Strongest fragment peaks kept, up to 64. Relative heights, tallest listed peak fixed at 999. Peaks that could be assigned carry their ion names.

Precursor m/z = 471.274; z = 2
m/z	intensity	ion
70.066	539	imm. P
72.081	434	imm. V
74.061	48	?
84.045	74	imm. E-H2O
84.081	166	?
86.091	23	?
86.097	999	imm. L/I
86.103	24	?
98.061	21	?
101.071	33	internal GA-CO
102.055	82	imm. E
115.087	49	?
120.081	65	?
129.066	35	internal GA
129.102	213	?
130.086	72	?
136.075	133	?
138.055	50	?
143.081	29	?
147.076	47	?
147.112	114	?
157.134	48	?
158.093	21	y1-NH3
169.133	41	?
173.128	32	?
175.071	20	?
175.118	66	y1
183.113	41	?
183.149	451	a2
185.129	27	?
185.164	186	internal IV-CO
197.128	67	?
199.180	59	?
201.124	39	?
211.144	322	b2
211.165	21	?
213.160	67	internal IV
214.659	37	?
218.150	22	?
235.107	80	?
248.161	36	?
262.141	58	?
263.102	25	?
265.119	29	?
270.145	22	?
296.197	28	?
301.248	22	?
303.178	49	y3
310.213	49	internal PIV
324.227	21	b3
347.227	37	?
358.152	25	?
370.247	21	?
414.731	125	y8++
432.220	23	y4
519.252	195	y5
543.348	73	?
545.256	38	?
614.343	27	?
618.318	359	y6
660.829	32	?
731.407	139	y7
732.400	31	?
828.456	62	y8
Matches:
  IPIVSEGAR, secure, 99%
PTMs: none | Calculated mass: 940.5342 Da | Share of listed intensity explained: 67% | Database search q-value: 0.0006

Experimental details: The study isolates and characterises a virophage (PgVV-14T) that co-infects the alga Phaeocystis globosa together with the giant virus PgV-14T. Proteomics was done on purified viral particles, a virophage-only lysate, and infected versus control cells at early, middle and late infection (4, 6 and 8 h). The sample was digested using trypsin. The technique used to fragment the peptides was HCD.